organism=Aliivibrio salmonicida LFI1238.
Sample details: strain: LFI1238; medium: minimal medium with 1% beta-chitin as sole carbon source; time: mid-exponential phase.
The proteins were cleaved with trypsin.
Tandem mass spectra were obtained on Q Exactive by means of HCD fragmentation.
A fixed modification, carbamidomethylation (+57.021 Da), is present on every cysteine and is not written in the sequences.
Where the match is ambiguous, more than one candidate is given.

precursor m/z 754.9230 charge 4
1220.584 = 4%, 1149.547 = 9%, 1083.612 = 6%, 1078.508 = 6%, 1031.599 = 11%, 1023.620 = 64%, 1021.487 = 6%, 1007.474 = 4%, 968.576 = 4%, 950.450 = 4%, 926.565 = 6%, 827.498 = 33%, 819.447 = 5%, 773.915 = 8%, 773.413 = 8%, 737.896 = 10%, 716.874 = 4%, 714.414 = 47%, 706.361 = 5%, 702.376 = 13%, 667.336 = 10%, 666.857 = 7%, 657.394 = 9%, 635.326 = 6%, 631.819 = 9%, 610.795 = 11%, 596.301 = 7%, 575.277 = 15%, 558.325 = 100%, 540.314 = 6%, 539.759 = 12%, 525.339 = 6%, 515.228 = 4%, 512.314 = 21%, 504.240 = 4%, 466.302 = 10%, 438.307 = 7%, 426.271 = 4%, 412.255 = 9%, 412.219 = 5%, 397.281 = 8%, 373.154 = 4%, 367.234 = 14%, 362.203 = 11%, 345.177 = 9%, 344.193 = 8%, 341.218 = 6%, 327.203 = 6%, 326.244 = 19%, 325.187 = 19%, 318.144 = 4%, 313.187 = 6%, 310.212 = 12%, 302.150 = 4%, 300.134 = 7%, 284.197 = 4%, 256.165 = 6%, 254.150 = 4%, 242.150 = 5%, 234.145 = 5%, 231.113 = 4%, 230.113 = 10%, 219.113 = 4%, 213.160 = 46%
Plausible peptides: {"VIIAGAGGAAHLPGM(+15.99)AAAFTSIPVLGVPVQSK": "secure"}
Mods: oxidation on M15
Chemical formula: C137H226N36O38S
Monoisotopic mass: 3015.6579 Da
Cleavages seen: 17 of 31
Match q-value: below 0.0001
Organism: Aliivibrio salmonicida
Labelled peaks:
1220.584 = 4% ?, 1149.547 = 9% ?, 1083.612 = 6% ?, 1078.508 = 6% ?, 1031.599 = 11% b12, 1023.620 = 64% y10, 1021.487 = 6% ?, 1007.474 = 4% ?, 968.576 = 4% ?, 950.450 = 4% ?, 926.565 = 6% y9, 827.498 = 33% y8, 819.447 = 5% ?, 773.915 = 8% b18^2+ iso1, 773.413 = 8% b18^2+, 737.896 = 10% b17^2+, 716.874 = 4% ?, 714.414 = 47% y7, 706.361 = 5% ?, 702.376 = 13% b16^2+, 667.336 = 10% ?, 666.857 = 7% b15^2+, 657.394 = 9% y6, 635.326 = 6% ?, 631.819 = 9% ?, 610.795 = 11% ?, 596.301 = 7% ?, 575.277 = 15% ?, 558.325 = 100% y5, 540.314 = 6% y5-H2O, 539.759 = 12% ?, 525.339 = 6% b6, 515.228 = 4% PGM(+15.99)AAA internal, 512.314 = 21% y10^2+, 504.240 = 4% ?, 466.302 = 10% PVLGV internal, 438.307 = 7% ?, 426.271 = 4% ?, 412.255 = 9% ?, 412.219 = 5% PVQS internal, 397.281 = 8% b4, 373.154 = 4% PGM(+15.99)A internal, 367.234 = 14% PVLG internal, 362.203 = 11% y3, 345.177 = 9% y3-NH3, 344.193 = 8% y3-H2O, 341.218 = 6% ?, 327.203 = 6% ?, 326.244 = 19% b3, 325.187 = 19% PVQ internal, 318.144 = 4% ?, 313.187 = 6% IAGA internal, 310.212 = 12% IPV internal, 302.150 = 4% ?, 300.134 = 7% ?, 284.197 = 4% ?, 256.165 = 6% ?, 254.150 = 4% GVP internal, 242.150 = 5% IAG internal, 234.145 = 5% y2, 231.113 = 4% ?, 230.113 = 10% ?, 219.113 = 4% AF internal, 213.160 = 46% b2